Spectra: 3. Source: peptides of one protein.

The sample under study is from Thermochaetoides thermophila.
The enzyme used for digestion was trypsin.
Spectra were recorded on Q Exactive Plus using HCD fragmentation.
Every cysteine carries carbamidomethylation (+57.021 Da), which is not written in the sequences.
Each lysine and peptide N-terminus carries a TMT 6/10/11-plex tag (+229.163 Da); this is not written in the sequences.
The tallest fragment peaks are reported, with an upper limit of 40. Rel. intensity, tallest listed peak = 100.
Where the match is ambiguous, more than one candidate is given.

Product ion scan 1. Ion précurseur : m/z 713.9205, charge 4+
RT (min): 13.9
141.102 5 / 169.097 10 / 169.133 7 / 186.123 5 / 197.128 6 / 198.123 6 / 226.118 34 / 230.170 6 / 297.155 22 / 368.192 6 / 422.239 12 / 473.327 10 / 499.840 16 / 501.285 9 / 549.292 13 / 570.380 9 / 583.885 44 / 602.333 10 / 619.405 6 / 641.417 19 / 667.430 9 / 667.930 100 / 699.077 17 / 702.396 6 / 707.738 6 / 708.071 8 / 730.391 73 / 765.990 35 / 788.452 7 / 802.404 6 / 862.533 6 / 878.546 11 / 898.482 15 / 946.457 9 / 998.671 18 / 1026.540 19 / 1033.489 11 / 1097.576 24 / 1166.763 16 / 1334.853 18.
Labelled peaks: y2 +PK 473.327, y5 +PAK 998.671, y5^2+ 499.840, y7 +PA 1166.763, y7^2+ 583.885, y8^2+ +A 619.405, y9 +P 1334.853, y9^2+ 667.930, y11^2+ +PV 765.990, y13^2+ +PQ 878.546, b3 +EAA 501.285, b4 +T 602.333, b5 +Q 730.391, b7 +PA 898.482, b8 +Q 1026.540, b9 +A 1097.576, a5 702.396, int PA-CO 141.102, int PA 169.097, int PV-CO 169.133, int PV 197.128, int QP-CO 198.123, int QP 226.118, int QPA 297.155, int PAQA 368.192, int PQPV 422.239, intact tag 230.170
Possible sequences:
1. EAATQPAQAPQPVPAPAPAKPK [high]

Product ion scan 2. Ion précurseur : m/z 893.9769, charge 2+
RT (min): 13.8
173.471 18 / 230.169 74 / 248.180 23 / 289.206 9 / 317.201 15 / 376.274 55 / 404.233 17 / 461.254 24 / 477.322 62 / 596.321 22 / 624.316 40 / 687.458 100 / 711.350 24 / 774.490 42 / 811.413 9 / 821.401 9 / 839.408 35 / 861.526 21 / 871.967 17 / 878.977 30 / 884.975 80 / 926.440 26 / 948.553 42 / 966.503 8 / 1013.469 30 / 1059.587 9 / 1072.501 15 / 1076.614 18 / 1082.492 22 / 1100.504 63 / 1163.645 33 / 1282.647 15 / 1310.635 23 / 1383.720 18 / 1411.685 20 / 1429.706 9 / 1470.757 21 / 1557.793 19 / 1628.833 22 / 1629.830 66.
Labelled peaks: y1 +K 376.274, y2 +T 477.322, y4 +PI 687.458, y5 +S 774.490, y6 +S 861.526, y7 +S 948.553, y8 +Q 1076.614, y9 +S 1163.645, y11 +GY 1383.720, y12 +S 1470.757, b1 +S 317.201, b2 +S 404.233, b3 +G 461.254, b4 +Y 624.316, b5 +S 711.350, b6 +Q 839.408, b7 +S 926.440, b8 +S 1013.469, b9 +S 1100.504, b11 +PI 1310.635, b12 +T 1411.685, y8-NH3 1059.587, b6-H2O 821.401, b9-H2O 1082.492, a1 289.206, a4 596.321, a6 811.413, a9 1072.501, a11 1282.647, precursor-H2O^2+ 884.975, intact tag 230.169
Possible sequences:
1. SSGYSQSSSPITK [high]

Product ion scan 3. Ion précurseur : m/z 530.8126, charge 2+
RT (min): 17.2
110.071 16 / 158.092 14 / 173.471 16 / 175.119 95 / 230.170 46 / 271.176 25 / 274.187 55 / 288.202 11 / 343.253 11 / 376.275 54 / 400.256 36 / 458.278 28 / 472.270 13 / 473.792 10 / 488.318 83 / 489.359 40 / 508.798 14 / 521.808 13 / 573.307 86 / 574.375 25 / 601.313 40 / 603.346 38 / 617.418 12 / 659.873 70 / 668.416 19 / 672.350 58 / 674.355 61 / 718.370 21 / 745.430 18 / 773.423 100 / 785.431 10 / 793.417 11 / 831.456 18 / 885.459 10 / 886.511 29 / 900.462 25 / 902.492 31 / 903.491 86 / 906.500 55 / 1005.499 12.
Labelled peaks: y1 +R 175.119, y2 +I 288.202, y4 +TV 488.318, y5 +D 603.346, y6 +D 718.370, b1 +I 343.253, b2 +D 458.278, b3 +D 573.307, b4 +T 674.355, b5 +V 773.423, b6 +I 886.511, y1-NH3 158.092, y2-NH3 271.176, a5 745.430, precursor-H2O^2+ 521.808, intact tag 230.170
Possible sequences:
1. IDDTVIR [high]

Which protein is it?
ubiquitinyl hydrolase 1 (CTHT_0063590, G0SEF8, Chaetomium thermophilum).

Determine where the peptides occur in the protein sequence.
EAATQPAQAPQPVPAPAPAKPK (469-490), SSGYSQSSSPITK (728-740), IDDTVIR (907-913).

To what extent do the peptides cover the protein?
Of 1016 residues, they cover 42 (4%).